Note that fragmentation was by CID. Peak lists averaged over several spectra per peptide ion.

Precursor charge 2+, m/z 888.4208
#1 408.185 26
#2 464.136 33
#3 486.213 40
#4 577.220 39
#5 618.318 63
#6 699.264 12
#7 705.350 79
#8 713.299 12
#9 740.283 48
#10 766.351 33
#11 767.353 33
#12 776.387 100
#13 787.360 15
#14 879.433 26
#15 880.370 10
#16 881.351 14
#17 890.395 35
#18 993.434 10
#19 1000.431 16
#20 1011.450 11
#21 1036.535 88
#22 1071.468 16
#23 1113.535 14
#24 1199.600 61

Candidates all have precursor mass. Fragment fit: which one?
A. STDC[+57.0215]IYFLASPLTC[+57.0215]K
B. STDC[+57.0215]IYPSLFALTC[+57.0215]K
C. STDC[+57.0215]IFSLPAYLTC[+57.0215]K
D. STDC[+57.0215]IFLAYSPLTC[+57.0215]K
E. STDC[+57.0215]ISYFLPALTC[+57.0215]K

A
Compare the matched b and y ions: 11 for A, 6 for B, 4 for C, 7 for D and 4 for E.

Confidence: 0.99
Peaks accounted for: y3 at 408.185; b4 at 464.136; b5 at 577.220; y5 at 618.318; y6 at 705.350; b6 at 740.283; y7 at 776.387; b8 at 1000.431; y9 at 1036.535; b9 at 1071.468; y10 at 1199.600